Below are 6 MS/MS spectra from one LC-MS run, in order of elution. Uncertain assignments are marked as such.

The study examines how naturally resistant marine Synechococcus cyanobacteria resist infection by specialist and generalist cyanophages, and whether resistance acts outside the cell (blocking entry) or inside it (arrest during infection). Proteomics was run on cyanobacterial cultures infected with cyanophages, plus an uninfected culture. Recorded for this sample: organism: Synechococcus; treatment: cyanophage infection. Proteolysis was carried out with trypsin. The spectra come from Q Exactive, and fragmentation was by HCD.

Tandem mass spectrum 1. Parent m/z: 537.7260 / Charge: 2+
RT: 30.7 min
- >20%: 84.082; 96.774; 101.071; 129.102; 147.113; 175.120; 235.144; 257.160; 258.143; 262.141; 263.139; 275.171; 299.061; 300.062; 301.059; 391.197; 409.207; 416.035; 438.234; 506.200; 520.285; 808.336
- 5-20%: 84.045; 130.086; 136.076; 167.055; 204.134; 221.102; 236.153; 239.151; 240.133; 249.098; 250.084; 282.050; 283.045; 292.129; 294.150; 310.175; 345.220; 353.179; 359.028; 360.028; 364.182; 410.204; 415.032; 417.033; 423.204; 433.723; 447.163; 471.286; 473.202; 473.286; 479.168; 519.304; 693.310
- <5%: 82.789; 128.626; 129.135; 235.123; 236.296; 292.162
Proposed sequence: no confident match

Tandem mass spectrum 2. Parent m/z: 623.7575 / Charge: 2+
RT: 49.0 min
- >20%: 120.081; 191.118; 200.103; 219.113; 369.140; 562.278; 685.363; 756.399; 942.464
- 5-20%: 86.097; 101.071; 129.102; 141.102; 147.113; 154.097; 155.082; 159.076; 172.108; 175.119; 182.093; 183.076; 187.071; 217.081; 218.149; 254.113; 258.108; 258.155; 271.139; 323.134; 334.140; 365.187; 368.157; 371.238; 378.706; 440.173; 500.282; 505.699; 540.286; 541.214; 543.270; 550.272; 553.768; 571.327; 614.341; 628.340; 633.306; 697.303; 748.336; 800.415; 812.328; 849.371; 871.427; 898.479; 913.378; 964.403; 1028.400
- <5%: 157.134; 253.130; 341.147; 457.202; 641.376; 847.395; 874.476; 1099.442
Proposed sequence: FADTDM[+15.9949]GQM[+15.9949]AK, probability 0.99
Ions assigned: imm F = 120.081; a2 = 191.118; b2 = 219.113; y9 = 1028.400; y9-CH4SO = 964.403; b3 = 334.140; y7 = 812.328; y6 = 697.303; y5 = 550.272; y8 = 913.378; y1-H2O = 129.102; y1 = 147.113; imm Q = 101.071; y3 = 365.187; y2 = 218.149; y6-CH4SO = 633.306; y9-H2O++ = 505.699; y10-H2O++ = 541.214; y10 = 1099.442

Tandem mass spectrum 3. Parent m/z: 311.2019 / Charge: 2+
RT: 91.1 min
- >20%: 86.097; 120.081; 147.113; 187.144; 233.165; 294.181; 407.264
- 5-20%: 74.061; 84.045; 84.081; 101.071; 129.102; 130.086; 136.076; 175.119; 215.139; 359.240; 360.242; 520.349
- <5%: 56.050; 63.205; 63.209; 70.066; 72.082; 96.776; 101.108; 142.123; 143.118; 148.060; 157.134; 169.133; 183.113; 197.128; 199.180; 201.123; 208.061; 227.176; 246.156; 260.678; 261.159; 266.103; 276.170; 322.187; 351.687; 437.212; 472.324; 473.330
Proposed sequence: unknown

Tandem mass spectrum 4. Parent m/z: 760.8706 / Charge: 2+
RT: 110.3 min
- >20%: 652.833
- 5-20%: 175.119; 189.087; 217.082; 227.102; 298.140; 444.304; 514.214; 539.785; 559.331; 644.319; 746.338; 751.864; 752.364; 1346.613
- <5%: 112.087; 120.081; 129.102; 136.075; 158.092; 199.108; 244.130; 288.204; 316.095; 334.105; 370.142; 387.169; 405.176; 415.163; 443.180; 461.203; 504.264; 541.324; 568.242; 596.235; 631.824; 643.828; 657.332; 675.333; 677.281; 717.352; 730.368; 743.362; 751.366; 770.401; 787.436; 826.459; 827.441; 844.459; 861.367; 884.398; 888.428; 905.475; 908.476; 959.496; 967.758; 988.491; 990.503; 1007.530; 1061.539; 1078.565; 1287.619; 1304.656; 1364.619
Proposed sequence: SEPEAYGIDDLRR, probability 0.99
Ions assigned: y11++ = 652.833; y9++ = 539.785; y1 = 175.119; y11-NH3++ = 644.319; y4 = 559.331; y3 = 444.304; int EP = 227.102; int PEA = 298.140; b2 = 217.082; b5 = 514.214; a2 = 189.087; precursor-NH3++ = 752.364; b12 = 1346.613; precursor-H2O++ = 751.864; y8-NH3 = 990.503; y7 = 844.459; imm Y = 136.075; y8++ = 504.264; y8 = 1007.530; y7-NH3 = 827.441; int EP-CO = 199.108; y11-NH3 = 1287.619; y4-H2O = 541.324; y1-NH3 = 158.092; y9-NH3 = 1061.539; y12++ = 717.352; b4 = 443.180; y5-NH3 = 657.332; y7-H2O = 826.459; y11-H2O++ = 643.828; y11 = 1304.656; b6 = 677.281; int PEAY = 461.203; y6 = 787.436; imm R-NH3 = 112.087; y9 = 1078.565

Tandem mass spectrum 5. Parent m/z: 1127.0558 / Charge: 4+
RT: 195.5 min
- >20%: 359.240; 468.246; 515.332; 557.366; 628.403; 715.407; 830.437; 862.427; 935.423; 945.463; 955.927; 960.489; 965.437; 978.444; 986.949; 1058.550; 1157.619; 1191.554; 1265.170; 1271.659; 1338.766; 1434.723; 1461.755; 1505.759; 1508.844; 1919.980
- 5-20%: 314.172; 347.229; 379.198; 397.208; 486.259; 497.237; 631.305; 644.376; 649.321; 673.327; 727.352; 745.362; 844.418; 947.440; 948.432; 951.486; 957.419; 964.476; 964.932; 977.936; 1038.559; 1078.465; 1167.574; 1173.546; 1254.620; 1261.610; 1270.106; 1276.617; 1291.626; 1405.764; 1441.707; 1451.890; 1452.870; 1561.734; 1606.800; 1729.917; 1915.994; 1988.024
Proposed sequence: unknown

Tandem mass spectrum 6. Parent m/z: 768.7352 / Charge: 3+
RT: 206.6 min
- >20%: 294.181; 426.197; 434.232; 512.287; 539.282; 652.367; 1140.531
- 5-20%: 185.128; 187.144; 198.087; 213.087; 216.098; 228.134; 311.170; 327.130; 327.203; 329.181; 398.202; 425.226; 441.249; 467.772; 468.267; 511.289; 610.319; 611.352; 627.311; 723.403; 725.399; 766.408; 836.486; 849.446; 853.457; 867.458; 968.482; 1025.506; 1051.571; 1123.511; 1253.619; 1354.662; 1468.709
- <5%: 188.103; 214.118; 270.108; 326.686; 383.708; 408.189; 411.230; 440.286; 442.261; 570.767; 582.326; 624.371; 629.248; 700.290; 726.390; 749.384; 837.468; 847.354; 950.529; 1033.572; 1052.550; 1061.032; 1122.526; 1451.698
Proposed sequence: no reliable match